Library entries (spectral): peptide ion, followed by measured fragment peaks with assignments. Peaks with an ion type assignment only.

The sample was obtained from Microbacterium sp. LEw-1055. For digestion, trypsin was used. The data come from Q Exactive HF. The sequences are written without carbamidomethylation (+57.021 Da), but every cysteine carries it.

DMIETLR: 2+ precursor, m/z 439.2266
86.10 ... 100 imm(L/I)
88.04 ... 6 a1
104.05 ... 10 imm(M)
175.12 ... 29 y1
215.14 ... 9 internal-TL
219.08 ... 66 a2
247.07 ... 11 b2
389.25 ... 10 y3
518.29 ... 33 y4
631.38 ... 26 y5
How sure: confident, 99%

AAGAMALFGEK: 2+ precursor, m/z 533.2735
84.05 ... 6 imm(E-H2O)
84.08 ... 8 imm(K-NH3)
86.10 ... 98 imm(L/I)
101.07 ... 18 internal-AG-CO
104.05 ... 23 imm(M)
115.09 ... 100 a2
120.08 ... 16 imm(F)
129.07 ... 17 internal-AG
129.10 ... 16 y1-H2O
130.09 ... 8 y1-NH3
143.08 ... 53 b2
147.11 ... 19 y1
200.10 ... 61 b3
203.09 ... 7 internal-AM
243.15 ... 5 a4
260.11 ... 7 internal-GAM
271.14 ... 5 b4
331.14 ... 19 internal-AGAM
333.18 ... 21 y3
480.25 ... 28 y4
593.33 ... 15 y5
664.36 ... 20 y6
795.40 ... 7 y7
923.46 ... 6 y9
How sure: confident, 99%

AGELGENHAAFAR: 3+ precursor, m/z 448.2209
101.07 ... 50 a2
102.06 ... 100 imm(E)
110.07 ... 97 imm(H)
112.09 ... 11 imm(R-NH3)
120.08 ... 39 imm(F)
129.07 ... 81 b2
158.09 ... 12 y1-NH3
159.08 ... 13 internal-GE-CO
175.12 ... 68 y1
187.07 ... 74 internal-GE
191.12 ... 17 internal-AF-CO
219.11 ... 12 internal-AF
258.11 ... 16 b3
464.26 ... 48 y4
535.30 ... 76 y5
672.37 ... 17 y6
786.39 ... 17 y7
How sure: confident, 99%

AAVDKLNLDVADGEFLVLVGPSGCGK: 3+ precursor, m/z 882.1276
185.17 ... 8 internal-LV-CO
187.07 ... 16 internal-AD
204.13 ... 15 y2
213.16 ... 9 internal-LV
242.15 ... 5 b3
302.10 ... 6 internal-DGE
364.17 ... 8 y3
402.15 ... 5 internal-PSGC
421.19 ... 20 y4
605.27 ... 49 y6
662.29 ... 100 y7
761.36 ... 40 y8
825.48 ... 6 b8
874.44 ... 28 y9
940.51 ... 17 b9
973.51 ... 18 y10
1039.58 ... 9 b10
1086.59 ... 6 y11
1411.71 ... 7 b14
How sure: confident, 99%